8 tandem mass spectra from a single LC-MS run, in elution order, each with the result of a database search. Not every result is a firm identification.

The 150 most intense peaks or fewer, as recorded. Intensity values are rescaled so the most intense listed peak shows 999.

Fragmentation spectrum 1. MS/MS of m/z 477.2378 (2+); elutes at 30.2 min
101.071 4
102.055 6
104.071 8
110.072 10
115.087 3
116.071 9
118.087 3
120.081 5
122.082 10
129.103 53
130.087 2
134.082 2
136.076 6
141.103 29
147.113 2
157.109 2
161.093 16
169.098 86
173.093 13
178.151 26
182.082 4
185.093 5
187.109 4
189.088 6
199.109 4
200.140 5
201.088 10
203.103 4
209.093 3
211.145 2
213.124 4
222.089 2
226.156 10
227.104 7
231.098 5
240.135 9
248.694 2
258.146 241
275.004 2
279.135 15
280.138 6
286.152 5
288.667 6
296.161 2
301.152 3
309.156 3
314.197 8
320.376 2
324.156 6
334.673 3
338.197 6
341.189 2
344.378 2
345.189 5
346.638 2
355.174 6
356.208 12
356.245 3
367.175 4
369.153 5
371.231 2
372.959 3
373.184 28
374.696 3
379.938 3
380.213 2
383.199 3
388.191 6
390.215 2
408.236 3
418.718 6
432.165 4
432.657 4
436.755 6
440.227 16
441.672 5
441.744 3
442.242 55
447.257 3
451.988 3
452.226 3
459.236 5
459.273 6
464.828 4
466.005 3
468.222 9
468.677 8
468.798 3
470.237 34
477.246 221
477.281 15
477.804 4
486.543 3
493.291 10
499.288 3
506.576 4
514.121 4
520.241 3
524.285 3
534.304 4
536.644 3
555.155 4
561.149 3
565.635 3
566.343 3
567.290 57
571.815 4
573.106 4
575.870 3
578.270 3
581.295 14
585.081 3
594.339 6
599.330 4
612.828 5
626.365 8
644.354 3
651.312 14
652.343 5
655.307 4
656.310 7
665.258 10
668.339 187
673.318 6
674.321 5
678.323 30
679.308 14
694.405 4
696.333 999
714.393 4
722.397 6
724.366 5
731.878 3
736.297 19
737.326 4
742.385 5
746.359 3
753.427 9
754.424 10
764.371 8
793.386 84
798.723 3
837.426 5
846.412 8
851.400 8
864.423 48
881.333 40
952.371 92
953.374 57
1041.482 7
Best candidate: DRTPPEPAA
Probability: 95%
Also possible: none found
Monoisotopic mass: 952.4614 Da | Protein match: Tripartite motif-containing protein 67 (TRIM67, Q6ZTA4) | Organism: Homo sapiens
Explained peaks: 102.055 -> imm. E | 141.103 -> internal-PA-CO | 161.093 -> y2 | 169.098 -> internal-PA | 199.109 -> internal-TP | 209.093 -> internal-PE-H2O | 227.104 -> internal-PE | 240.135 -> y3-H2O | 258.146 -> y3 | 296.161 -> internal-TPP | 324.156 -> internal-PPE | 345.189 -> a3 | 355.174 -> b3-H2O | 373.184 -> b3 | 388.191 -> b7-H2O^2 | 442.242 -> a4 | 452.226 -> b4-H2O | 470.237 -> b4 | 567.290 -> b5 | 581.295 -> y6 | 668.339 -> a6 | 678.323 -> b6-H2O | 679.308 -> b6-NH3 | 696.333 -> b6 | 793.386 -> b7 | 846.412 -> b8-H2O | 864.423 -> b8

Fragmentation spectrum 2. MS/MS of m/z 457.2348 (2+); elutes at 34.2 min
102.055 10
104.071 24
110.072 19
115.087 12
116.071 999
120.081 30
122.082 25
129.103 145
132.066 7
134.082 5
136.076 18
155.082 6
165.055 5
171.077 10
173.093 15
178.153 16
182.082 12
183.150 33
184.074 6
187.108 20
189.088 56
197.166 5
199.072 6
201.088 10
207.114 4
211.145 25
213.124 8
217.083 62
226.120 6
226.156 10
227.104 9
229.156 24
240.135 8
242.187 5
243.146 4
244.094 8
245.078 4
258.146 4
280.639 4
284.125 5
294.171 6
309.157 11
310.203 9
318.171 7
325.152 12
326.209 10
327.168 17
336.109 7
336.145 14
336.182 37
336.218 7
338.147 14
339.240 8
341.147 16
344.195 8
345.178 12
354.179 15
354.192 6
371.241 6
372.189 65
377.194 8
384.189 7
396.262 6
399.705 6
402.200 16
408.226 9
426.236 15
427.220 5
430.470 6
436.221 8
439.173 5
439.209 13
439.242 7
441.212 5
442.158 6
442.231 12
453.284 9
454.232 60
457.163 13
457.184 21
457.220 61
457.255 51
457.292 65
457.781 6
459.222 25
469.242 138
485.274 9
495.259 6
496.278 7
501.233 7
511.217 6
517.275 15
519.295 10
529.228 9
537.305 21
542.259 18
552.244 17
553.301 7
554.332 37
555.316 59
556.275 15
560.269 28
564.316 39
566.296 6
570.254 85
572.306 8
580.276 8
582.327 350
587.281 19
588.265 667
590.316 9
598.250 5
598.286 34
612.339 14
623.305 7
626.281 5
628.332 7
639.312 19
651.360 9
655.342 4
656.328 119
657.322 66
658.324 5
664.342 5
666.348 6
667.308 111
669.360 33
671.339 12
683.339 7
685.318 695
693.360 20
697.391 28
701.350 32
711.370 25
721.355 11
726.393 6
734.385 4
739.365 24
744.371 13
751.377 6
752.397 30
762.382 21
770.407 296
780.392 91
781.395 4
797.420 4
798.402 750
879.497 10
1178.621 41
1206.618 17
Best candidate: TDNKEPIP
Probability: 75%
Also possible: TDKNEPIP (5%); other (20%)
Two adjacent residues could be the other way round.
Explained peaks (first sequence): 102.055 -> imm. E | 116.071 -> y1 | 189.088 -> a2 | 199.072 -> b2-H2O | 211.145 -> y2-H2O | 217.083 -> b2 | 227.104 -> internal-EP | 229.156 -> y2 | 240.135 -> internal-KE-H2O | 243.146 -> internal-NK | 258.146 -> internal-KE | 326.209 -> y3 | 354.179 -> internal-NKE-H2O | 372.189 -> internal-NKE | 399.705 -> b7^2 | 441.212 -> b4-H2O | 459.222 -> b4 | 469.242 -> internal-NKEP | 560.269 -> a5 | 570.254 -> b5-H2O | 588.265 -> b5 | 657.322 -> a6 | 658.324 -> a6 iso1 | 667.308 -> b6-H2O | 685.318 -> b6 | 697.391 -> y6 | 770.407 -> a7 | 780.392 -> b7-H2O | 781.395 -> b7-H2O iso1 | 798.402 -> b7

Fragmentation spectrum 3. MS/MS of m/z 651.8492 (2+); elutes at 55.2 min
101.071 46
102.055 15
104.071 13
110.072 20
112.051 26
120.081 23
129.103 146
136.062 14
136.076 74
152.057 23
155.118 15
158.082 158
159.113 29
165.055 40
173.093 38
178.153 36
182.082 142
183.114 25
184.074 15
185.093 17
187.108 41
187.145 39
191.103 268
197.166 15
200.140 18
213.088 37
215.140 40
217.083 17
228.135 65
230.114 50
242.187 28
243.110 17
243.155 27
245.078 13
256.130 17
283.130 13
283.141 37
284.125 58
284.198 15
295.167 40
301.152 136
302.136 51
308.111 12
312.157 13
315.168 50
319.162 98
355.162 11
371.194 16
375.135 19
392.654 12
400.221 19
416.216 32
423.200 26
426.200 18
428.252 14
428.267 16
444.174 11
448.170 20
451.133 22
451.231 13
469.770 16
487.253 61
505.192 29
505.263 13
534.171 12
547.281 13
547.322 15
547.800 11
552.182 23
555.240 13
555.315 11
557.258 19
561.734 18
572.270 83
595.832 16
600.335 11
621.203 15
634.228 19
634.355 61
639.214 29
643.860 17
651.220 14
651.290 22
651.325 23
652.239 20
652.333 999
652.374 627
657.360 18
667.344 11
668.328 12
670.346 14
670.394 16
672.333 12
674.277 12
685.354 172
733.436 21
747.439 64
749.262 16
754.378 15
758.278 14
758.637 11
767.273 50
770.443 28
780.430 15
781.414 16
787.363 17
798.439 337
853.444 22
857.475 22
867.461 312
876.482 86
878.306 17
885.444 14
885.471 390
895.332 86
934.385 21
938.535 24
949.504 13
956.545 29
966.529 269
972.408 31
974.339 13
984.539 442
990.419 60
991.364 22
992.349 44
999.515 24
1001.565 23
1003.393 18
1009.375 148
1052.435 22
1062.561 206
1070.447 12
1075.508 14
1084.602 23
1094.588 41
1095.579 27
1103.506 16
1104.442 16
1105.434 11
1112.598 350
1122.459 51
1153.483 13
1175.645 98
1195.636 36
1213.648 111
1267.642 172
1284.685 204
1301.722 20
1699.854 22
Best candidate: not identified

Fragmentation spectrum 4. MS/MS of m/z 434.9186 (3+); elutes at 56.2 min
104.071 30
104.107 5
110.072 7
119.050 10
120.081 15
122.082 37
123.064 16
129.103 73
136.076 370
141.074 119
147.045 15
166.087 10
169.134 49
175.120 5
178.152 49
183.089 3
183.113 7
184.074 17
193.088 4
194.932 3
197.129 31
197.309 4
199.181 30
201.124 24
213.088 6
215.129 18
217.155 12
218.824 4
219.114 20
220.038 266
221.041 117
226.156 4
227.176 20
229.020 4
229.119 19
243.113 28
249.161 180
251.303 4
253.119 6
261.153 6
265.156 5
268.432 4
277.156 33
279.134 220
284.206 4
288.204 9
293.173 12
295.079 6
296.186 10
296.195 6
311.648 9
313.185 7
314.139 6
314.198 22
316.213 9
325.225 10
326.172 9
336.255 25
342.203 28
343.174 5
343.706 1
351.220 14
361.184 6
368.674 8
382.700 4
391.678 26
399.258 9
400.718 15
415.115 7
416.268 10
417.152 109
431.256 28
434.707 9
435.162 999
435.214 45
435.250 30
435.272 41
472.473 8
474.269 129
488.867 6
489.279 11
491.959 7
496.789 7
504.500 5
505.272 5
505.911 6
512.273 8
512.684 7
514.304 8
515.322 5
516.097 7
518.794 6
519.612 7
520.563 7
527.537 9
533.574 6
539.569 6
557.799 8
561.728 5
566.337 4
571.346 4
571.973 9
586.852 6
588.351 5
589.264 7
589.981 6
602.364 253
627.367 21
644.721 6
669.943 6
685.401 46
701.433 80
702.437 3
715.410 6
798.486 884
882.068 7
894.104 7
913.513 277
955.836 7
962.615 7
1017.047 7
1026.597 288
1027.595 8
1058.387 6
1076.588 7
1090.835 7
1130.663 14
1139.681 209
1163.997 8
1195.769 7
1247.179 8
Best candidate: ILDYPLGDKLR
Probability: 90%
Also possible: none found
Monoisotopic mass: 1301.7343 Da | Protein match: Small subunit processome component 20 homolog (UTP20, O75691) | Organism: Homo sapiens
Explained peaks: 136.076 -> imm. Y | 175.120 -> y1 | 199.181 -> a2 | 227.176 -> b2 | 288.204 -> y2 | 342.203 -> b3 | 351.220 -> y6^2 | 505.272 -> b4 | 514.304 -> y4-NH3 | 588.351 -> y5 | 701.433 -> y6 | 702.437 -> y6 iso1 | 715.410 -> b6 | 798.486 -> y7

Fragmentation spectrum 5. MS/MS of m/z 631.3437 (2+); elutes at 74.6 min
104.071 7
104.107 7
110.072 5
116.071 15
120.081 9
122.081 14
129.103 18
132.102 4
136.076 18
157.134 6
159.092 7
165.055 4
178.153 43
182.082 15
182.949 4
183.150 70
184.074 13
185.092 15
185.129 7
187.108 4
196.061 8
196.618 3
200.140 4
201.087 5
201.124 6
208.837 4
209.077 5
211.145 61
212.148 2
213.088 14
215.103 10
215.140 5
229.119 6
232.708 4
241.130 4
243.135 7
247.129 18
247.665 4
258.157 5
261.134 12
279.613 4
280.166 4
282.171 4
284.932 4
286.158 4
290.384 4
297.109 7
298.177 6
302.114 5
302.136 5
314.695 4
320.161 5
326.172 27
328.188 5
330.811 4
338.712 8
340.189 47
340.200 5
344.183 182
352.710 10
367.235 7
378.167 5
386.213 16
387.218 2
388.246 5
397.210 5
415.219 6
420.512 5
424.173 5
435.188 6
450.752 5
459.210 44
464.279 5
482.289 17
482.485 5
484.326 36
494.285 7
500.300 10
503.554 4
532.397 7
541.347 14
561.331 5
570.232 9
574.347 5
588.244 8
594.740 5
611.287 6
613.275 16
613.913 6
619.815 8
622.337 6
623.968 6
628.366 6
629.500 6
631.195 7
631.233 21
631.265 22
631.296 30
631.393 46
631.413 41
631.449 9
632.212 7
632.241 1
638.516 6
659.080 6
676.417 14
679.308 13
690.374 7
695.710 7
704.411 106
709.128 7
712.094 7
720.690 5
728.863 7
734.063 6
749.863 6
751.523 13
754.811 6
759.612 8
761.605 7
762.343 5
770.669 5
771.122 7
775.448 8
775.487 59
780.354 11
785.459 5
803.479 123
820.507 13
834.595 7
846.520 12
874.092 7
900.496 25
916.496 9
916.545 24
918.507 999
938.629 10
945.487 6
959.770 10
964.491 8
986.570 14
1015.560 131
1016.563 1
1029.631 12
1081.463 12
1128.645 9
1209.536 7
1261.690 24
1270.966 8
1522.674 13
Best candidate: TRLLGYVDPLD
Probability: 98%
Also possible: none found
Monoisotopic mass: 1260.6714 Da | Protein match: Phosphatidylethanolamine N-methyltransferase (PEMT, Q9UBM1) | Organism: Homo sapiens
Explained peaks: 136.076 -> imm. Y | 183.150 -> internal-PL-CO | 185.092 -> internal-DP-CO | 187.108 -> internal-VD-CO | 211.145 -> internal-PL | 212.148 -> internal-PL iso1 | 213.088 -> internal-DP | 215.103 -> internal-VD | 229.119 -> y2-H2O | 241.130 -> b2-NH3 | 247.129 -> y2 | 258.157 -> b2 | 320.161 -> internal-GYV | 326.172 -> y3-H2O | 344.183 -> y3 | 352.710 -> b6^2 | 378.167 -> internal-YVD | 435.188 -> internal-GYVD | 450.752 -> b8-H2O^2 | 459.210 -> y4 | 484.326 -> b4 | 541.347 -> b5 | 622.337 -> p-H2O^2 | 676.417 -> a6 | 704.411 -> b6 | 775.487 -> a7 | 803.479 -> b7 | 900.496 -> b8-H2O | 918.507 -> b8 | 1015.560 -> b9 | 1016.563 -> b9 iso1 | 1128.645 -> b10 | 1261.690 -> p

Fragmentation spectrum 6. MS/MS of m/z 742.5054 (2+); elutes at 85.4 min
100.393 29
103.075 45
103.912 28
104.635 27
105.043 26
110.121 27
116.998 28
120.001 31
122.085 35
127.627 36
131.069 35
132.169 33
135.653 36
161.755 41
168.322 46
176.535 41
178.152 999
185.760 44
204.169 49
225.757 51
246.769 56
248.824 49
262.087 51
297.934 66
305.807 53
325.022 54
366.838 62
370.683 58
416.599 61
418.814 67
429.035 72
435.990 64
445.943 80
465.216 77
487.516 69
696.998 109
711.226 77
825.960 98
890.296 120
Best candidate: none found

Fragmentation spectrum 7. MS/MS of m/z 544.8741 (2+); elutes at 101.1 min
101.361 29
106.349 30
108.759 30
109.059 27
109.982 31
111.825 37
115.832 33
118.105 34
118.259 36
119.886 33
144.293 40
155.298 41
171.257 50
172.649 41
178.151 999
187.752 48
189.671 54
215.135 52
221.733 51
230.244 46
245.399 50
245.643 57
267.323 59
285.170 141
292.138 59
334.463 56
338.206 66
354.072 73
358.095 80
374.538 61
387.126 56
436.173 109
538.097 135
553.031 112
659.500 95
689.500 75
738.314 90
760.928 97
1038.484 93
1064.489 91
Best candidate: no confident match

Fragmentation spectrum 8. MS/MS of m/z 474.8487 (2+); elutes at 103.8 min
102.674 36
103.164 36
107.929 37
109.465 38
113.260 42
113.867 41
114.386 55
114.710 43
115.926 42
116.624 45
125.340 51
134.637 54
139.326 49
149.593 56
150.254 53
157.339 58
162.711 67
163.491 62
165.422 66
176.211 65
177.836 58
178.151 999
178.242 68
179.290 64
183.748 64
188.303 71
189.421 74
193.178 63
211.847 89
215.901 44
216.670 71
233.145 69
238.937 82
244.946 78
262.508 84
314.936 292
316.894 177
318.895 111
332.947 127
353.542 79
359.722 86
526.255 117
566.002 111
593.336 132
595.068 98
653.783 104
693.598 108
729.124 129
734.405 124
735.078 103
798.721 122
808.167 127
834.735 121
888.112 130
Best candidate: unknown

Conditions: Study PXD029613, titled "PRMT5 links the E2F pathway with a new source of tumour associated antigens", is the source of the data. The sample is from Homo sapiens. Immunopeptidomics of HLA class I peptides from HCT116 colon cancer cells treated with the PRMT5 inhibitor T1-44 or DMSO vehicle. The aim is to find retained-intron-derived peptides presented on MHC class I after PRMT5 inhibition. Conditions of this sample: strain: HCT116; material: colon cancer cells. No digest: the peptides were measured without adding a protease. Spectra from Orbitrap Fusion Lumos.